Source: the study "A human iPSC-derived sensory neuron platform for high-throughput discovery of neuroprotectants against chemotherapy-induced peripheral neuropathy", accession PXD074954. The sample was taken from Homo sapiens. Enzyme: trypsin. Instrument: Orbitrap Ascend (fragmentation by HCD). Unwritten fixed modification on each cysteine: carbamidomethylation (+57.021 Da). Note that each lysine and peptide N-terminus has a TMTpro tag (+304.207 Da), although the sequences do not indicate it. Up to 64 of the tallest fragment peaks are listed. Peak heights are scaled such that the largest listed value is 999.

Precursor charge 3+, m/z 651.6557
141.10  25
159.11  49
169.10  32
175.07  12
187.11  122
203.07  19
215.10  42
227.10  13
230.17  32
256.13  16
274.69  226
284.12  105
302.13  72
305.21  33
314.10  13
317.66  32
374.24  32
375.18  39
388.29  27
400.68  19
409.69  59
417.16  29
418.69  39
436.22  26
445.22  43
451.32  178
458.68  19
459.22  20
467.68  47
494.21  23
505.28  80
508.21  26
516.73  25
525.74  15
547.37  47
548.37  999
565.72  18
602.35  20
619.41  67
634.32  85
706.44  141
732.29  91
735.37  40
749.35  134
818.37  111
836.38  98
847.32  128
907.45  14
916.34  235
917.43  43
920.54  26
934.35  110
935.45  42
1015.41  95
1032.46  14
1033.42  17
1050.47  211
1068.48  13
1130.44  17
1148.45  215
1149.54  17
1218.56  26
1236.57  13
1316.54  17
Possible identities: {"S(+79.97)MEDSVDVSAPK": "99%"}
Cleavages seen: 9 of 11
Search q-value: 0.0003
Protein: Protein AHNAK2 (AHNAK2, Q8IVF2)
Taxon: Homo sapiens
Order not shown by the fragments: S1-E3
Assigned peaks: 141.10 [internal AP-CO], 159.11 [internal SV-CO], 169.10 [internal AP], 175.07 [internal DS-CO], 187.11 [internal SV], 203.07 [internal DS], 215.10 [internal VD], 256.13 [internal SAP], 274.69 [y2++], 284.12 [internal DSV-H2O], 302.13 [internal DSV], 305.21 [tag ion], 417.16 [internal DSVD], 451.32 [y1+], 505.28 [b2-H3PO4+], 548.37 [y2+], 619.41 [y3+], 634.32 [b3-H3PO4+], 706.44 [y4+], 732.29 [b3+], 749.35 [b4-H3PO4+], 836.38 [b5-H3PO4+], 847.32 [b4+], 916.34 [b5-H2O+], 920.54 [y6+], 934.35 [b5+], 935.45 [b6-H3PO4+], 1015.41 [b6-H2O+], 1033.42 [b6+], 1050.47 [b7-H3PO4+], 1130.44 [b7-H2O+], 1148.45 [b7+], 1149.54 [b8-H3PO4+], 1236.57 [b9-H3PO4+], 1316.54 [b9-H2O+]